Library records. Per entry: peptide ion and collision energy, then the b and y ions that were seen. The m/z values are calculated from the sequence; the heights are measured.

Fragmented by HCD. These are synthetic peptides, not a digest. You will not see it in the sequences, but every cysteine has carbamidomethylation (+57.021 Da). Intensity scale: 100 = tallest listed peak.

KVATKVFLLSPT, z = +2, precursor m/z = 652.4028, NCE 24
120.066	1	y1
217.118	100	y2
228.171	4	b2
299.208	2	b3
304.150	31	y3
400.255	2	b4
417.234	1	y4
444.289	1	b8^2
500.831	3	b9^2
528.350	2	b5
544.347	8	b10^2
592.874	6	b11^2
627.419	4	b6
677.387	2	y6
774.487	3	b7
776.455	1	y7
887.571	4	b8
904.550	1	y8
1000.655	20	b9
1005.598	1	y9
1076.635	7	y10
1087.687	38	b10
1175.703	3	y11

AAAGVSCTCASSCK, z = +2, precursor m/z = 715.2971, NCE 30
143.081	24	b2
147.113	12	y1
214.119	8	b3
271.140	32	b4
307.143	4	y2
370.208	13	b5
394.175	10	y3
481.208	14	y4
530.696	11	y9^2
552.245	9	y5
608.741	4	y11^2
644.260	12	y12^2
712.275	12	y6
813.323	18	y7
973.354	25	y8
1060.386	100	y9
1159.454	9	y10
1216.475	16	y11
1287.513	8	y12

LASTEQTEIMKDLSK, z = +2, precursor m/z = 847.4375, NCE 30
147.113	47	y1
185.128	56	b2
234.145	44	y2
272.160	15	b3
347.229	28	y3
462.256	39	y4
590.351	27	y5
661.337	10	y11^2
711.861	19	y12^2
721.391	41	y6
755.377	100	y13^2
790.895	56	y14^2
834.475	17	y7
860.400	12	b8
963.518	52	y8
1064.566	77	y9
1192.624	44	y10
1321.667	49	y11

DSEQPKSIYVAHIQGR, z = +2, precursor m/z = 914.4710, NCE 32
175.119	16	y1
203.066	7	b2
232.140	5	y2
332.109	13	b3
360.199	10	y3
460.167	5	b4
473.283	10	y4
572.317	11	y10^2
610.342	21	y5
636.365	7	y11^2
678.333	5	b12^2
681.379	35	y6
684.891	56	y12^2
772.347	7	b7
780.448	28	y7
856.958	17	y15^2
943.511	66	y8
1056.595	31	y9
1143.627	74	y10
1271.722	19	y11
1355.659	6	b12
1368.775	100	y12